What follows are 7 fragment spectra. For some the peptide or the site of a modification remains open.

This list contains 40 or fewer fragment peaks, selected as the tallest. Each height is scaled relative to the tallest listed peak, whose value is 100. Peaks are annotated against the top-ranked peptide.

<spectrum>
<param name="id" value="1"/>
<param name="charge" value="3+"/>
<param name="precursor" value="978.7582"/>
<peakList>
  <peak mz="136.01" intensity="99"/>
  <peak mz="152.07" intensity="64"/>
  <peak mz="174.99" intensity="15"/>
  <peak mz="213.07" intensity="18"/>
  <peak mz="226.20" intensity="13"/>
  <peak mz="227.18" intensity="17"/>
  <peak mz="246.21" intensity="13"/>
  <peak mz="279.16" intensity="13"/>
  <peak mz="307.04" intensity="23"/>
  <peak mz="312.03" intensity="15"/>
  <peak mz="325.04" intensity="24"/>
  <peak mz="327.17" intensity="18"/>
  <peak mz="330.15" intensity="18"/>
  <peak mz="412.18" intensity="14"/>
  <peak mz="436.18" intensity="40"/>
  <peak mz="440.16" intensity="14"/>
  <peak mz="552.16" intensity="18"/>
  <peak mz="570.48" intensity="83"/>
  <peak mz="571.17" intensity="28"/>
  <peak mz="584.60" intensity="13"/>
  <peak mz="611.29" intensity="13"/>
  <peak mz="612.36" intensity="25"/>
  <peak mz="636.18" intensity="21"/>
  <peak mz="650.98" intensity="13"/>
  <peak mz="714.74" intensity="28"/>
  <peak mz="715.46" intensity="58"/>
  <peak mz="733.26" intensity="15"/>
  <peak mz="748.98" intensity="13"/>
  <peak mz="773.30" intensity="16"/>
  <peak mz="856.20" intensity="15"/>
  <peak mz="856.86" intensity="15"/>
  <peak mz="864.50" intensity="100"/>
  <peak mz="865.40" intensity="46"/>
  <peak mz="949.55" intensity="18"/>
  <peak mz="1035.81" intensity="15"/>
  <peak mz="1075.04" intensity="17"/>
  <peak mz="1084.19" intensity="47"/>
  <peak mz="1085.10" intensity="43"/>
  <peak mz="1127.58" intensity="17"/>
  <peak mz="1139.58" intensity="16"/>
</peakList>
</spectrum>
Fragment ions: none
Assignment: no confident match

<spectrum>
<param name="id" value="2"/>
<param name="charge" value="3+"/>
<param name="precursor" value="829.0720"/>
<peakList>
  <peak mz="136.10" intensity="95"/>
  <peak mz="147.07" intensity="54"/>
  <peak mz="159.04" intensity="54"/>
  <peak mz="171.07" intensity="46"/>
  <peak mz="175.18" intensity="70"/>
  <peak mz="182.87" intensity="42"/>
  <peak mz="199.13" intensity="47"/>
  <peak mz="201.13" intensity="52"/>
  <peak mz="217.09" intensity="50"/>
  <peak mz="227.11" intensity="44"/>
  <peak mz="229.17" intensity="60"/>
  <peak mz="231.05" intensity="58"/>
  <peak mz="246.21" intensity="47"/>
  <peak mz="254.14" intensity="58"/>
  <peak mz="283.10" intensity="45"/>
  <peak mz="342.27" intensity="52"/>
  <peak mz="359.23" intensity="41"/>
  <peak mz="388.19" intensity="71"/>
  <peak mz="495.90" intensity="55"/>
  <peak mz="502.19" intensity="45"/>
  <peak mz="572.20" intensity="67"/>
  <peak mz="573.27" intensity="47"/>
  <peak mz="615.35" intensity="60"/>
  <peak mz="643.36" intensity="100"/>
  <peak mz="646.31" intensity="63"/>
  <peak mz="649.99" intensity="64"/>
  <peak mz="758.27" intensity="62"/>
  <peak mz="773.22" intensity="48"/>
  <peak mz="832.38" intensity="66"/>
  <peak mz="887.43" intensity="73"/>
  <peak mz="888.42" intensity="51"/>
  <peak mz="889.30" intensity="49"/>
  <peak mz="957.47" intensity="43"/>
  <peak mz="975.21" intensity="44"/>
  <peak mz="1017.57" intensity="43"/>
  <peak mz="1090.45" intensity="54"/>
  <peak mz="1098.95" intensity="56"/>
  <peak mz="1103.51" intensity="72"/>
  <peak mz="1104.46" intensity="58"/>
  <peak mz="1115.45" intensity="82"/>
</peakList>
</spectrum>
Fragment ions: none
Assignment: not identified

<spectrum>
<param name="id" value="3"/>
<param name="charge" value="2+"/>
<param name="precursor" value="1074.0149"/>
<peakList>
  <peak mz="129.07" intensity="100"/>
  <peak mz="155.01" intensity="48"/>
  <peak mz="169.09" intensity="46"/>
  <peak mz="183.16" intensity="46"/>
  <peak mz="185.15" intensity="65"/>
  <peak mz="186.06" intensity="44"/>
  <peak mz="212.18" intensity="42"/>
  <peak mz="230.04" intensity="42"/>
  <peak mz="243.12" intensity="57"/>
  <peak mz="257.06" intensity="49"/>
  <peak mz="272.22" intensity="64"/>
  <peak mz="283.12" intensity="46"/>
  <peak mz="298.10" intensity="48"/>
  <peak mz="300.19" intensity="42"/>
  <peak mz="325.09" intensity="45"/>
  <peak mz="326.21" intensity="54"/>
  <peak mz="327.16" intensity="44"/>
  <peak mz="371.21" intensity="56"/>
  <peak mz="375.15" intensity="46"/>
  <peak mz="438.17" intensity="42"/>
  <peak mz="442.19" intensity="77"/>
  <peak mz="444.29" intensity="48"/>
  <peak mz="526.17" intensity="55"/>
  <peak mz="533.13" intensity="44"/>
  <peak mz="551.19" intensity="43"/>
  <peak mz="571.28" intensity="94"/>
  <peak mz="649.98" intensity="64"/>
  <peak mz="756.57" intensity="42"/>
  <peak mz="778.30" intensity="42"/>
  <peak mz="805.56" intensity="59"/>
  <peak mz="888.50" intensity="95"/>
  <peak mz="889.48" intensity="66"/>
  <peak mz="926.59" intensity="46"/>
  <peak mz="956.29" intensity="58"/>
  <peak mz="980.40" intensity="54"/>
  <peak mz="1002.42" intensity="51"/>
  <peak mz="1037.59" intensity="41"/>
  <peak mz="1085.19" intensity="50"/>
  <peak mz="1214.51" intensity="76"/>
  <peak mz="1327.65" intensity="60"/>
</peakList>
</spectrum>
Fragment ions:
mz,ion
272.22,y2 +PR
442.19,y4 +VA
571.28,y5 +E
888.50,y8 +PGY
1002.42,y9 +N
129.07,b2 +AG
257.06,b3 +Q
325.09,y3-18
889.48,y8+i
Assignment: AGQLEAWLEM[+15.9949]NPGYEVAPR
Confidence: confident, 99%
Close rivals: none found
Source protein: SWI/SNF-related matrix-associated actin-dependent regulator of chromatin subfamily A member 4 (Smarca4, Q3TKT4)
Residues: 636-654

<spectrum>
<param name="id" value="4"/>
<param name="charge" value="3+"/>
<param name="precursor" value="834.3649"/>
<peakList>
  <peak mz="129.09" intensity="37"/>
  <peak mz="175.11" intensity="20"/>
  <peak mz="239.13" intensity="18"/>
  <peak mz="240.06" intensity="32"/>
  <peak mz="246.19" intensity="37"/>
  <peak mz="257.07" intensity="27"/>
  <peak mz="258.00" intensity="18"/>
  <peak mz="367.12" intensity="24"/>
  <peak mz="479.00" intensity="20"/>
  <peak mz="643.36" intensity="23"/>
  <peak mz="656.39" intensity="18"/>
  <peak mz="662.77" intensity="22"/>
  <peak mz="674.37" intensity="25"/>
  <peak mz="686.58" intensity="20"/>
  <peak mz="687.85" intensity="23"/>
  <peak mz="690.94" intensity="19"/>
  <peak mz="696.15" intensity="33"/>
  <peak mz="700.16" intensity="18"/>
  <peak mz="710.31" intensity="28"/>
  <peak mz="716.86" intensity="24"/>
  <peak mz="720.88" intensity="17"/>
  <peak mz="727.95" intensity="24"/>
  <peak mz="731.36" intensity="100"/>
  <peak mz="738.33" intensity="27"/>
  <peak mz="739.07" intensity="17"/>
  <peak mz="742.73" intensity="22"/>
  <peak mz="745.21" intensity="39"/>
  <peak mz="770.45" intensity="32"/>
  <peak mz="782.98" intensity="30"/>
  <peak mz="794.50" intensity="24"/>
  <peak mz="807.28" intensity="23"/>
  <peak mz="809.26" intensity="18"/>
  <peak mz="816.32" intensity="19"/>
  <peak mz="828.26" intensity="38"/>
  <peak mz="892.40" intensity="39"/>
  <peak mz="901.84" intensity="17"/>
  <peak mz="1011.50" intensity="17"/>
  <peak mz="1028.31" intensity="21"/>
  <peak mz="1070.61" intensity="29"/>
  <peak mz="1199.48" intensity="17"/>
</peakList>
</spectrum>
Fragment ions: none
Assignment: none found

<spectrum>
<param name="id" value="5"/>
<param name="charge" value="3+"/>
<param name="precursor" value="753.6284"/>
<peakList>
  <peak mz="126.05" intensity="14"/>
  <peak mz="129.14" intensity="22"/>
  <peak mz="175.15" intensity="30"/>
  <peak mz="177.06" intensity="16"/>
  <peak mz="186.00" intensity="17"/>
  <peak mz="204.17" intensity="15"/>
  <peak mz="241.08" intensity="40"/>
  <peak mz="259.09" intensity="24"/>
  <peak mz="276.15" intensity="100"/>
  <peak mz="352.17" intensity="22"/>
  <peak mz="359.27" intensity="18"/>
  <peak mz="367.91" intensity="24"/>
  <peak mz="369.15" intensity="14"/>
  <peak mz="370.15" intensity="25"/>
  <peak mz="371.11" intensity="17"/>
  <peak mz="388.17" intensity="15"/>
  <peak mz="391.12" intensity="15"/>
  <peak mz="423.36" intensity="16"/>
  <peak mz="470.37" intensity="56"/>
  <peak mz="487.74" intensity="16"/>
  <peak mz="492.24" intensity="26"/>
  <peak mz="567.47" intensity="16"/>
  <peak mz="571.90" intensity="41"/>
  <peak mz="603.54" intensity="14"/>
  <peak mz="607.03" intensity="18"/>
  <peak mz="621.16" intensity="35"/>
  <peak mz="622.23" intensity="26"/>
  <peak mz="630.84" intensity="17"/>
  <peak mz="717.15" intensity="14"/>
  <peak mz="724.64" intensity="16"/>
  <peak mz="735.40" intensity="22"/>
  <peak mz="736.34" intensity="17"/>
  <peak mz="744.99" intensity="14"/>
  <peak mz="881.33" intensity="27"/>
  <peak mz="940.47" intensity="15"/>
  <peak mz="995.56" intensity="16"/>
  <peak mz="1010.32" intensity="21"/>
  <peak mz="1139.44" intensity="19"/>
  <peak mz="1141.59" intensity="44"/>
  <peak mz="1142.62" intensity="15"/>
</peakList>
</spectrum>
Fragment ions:
mz,ion
175.15,y1 +R
276.15,y2 +T
391.12,y3 +D
492.24,y4 +T
621.16,y5 +E
881.33,y7 +EM
1010.32,y8 +E
1139.44,y9 +E
259.09,y2-17
241.08,b2-17
370.15,b3-17
717.15,b6-18
Assignment: QEEM[+15.9949]NSQQEEEEMETDTR
Confidence: confident, 99%
Close rivals: none found
Source protein: Splicing factor 3B subunit 2 (Sf3b2, Q3UJB0)
Residues: 267-284

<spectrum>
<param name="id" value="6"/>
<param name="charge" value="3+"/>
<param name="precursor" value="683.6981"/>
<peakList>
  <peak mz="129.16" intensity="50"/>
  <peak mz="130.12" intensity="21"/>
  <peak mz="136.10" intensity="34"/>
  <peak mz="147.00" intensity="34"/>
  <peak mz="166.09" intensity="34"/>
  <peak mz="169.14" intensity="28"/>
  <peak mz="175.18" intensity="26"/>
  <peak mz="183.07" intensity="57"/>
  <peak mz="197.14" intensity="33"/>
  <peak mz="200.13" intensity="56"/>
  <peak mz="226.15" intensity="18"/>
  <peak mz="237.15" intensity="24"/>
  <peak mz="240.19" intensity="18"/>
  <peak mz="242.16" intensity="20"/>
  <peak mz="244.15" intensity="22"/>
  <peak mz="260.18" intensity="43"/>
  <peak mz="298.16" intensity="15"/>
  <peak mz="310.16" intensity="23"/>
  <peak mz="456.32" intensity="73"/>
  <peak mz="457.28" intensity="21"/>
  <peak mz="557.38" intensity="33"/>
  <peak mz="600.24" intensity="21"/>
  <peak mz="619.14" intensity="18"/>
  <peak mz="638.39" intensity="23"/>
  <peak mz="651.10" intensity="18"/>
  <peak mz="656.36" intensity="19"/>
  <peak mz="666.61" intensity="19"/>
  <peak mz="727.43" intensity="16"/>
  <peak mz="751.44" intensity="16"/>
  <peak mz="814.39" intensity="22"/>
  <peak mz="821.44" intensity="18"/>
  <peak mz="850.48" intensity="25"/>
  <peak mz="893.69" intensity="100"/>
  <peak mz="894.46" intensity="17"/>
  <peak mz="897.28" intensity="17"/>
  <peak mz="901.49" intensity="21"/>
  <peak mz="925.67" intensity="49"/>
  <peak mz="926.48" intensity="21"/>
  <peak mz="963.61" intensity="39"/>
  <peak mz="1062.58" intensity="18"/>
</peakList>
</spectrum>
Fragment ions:
mz,ion
147.00,y1 +K
260.18,y2 +L
456.32,y4 +PV
557.38,y5 +T
656.36,y6 +V
727.43,y7 +A
814.39,y8 +S
901.49,y9 +S
897.28,y17^2
925.67,y18^2 +G
200.13,b2 +AQ
242.16,y2-18
183.07,b2-17
129.16,y1-18 or b3^2
638.39,y6-18 or b6
457.28,y4+i
Assignment: AQGSFM[+15.9949]RPTGVSSAVTPVLK
Confidence: confident, 99%
Close rivals: none found
Source protein: Nucleolar pre-ribosomal-associated protein 1 (Urb1, Q571H0)
Residues: 1278-1297

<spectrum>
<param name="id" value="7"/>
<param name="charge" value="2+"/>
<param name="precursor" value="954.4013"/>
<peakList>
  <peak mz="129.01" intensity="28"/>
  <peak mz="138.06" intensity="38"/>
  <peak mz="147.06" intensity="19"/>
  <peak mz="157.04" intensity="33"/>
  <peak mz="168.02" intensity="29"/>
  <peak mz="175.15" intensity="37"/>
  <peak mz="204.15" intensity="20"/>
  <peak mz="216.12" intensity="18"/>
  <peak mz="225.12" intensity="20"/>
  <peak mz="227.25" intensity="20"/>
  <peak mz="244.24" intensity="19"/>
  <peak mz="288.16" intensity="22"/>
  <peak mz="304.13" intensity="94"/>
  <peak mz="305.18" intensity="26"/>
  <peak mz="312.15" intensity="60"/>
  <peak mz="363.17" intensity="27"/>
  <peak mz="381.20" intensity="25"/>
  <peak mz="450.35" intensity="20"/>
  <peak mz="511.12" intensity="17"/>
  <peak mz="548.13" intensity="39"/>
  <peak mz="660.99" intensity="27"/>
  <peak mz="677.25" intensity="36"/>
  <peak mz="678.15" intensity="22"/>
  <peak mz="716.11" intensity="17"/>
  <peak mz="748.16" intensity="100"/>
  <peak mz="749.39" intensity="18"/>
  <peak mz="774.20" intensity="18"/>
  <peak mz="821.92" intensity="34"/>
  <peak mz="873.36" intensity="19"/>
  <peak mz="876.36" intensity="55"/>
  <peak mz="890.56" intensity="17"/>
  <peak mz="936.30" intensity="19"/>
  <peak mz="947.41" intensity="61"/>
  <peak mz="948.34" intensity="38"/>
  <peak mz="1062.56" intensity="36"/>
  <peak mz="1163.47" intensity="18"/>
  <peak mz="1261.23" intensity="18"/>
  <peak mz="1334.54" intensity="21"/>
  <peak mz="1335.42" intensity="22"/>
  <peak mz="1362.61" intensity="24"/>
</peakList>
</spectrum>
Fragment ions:
mz,ion
175.15,y1 +R
304.13,y2 +E
548.13,y4 +ED
677.25,y5 +E
748.16,y6 +A
876.36,y7 +Q
947.41,y8 +A
1062.56,y9 +D
1163.47,y10 +T
1334.54,y12 +GN
225.12,b2 +[-17.0265]-QL
312.15,b3 +S
157.04,y1-18
381.20,b4-18
948.34,y8+i
Assignment: [-17.0265]-QLSSSSGNTDAQAEEDER at M+1
Confidence: confident, 99%
Close rivals: none found
Source protein: CAP-Gly domain-containing linker protein 1 (Clip1, Q922J3)
Residues: 1253-1270

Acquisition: Biological source: Mus musculus. Measurements were performed with Orbitrap Fusion Lumos as the instrument. Fragment tolerance: 0.5 m/z.